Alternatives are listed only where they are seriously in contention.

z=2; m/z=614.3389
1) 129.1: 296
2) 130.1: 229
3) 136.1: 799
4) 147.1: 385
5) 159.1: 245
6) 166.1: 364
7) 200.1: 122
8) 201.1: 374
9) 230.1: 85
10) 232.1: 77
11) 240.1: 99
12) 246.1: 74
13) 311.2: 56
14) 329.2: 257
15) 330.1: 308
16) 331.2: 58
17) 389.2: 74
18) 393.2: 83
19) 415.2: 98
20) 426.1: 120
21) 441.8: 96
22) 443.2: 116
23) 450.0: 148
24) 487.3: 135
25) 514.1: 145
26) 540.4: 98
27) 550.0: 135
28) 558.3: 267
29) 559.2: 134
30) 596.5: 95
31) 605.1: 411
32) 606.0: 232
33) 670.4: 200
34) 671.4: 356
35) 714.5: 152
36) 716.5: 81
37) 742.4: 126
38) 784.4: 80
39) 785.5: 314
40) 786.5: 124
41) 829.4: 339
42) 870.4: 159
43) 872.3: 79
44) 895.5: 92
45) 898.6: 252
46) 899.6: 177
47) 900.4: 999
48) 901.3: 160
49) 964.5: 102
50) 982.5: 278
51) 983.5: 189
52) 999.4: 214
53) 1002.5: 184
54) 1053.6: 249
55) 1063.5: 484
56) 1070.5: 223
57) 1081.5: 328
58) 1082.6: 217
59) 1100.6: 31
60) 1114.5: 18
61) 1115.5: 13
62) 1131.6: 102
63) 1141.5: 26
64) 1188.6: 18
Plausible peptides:
1. ISELLQGSAGPR, 95%
Mods: none; Formula: C52H90N16O18; Monoisotopic mass: 1226.6619 Da; Precursor error: +1.1 ppm; Matched intensity: 23%; Bonds covered: 6 of 11; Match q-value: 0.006; Protein: Kinesin-like protein KIF26B (Kif26b, Q7TNC6); Location: 1814-1825; Organism: Mus musculus
Assignments:
- 329.2: y3
- 487.3: y5
- 785.5: y8
- 393.2: y8 2+
- 898.6: y9
- 450.0: y9 2+
- 201.1: b2
- 330.1: b3
- 443.2: b4
- 1053.6: b11
- 311.2: y3-H2O
- 415.2: a4
- 605.1: prec-H2O 2+
- 786.5: y8 isotope

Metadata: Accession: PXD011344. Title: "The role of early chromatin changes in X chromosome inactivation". Derived from Mus musculus. Recorded for this sample: strain: TX1072 female embryonic stem cell line or derived clone; material: embryonic stem cell nuclear extract; extract: anti-FLAG immunoprecipitation, on-bead digest. The enzyme used for digestion was trypsin. How were the spectra acquired? On Orbitrap Fusion, using HCD. Expect fragment mass errors of up to 0.5 m/z.